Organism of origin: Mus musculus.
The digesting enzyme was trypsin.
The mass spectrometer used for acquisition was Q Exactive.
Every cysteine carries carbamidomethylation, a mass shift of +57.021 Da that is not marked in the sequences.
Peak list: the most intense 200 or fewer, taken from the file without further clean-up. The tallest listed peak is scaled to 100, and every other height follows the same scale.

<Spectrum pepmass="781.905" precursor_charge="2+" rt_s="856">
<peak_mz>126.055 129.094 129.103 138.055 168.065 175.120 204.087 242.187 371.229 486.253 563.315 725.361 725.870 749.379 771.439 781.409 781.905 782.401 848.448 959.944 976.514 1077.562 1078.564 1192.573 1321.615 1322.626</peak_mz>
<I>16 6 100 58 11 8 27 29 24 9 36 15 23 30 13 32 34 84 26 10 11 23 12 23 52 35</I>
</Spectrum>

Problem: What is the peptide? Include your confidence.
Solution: LKEDTQVADVTTSR [very strong, 99%]

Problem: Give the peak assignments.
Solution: y1 (175.120), b2 (242.187), b3 (371.229), b4 (486.253), y5 (563.315), y13++ (725.361), y13++ M+1 (725.870), y7 (749.379), prec++ (781.905), y8 (848.448), y9 (976.514), y10 (1077.562), y10 M+1 (1078.564), y11 (1192.573), y12 (1321.615), y12 M+1 (1322.626)

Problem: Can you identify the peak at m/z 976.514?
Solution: It is y9 at m/z 976.514: the last 9 residues (QVADVTTSR), charge 1+.

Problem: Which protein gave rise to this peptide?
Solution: Fatty acid synthase (Fasn, P19096), residues 1070 to 1083.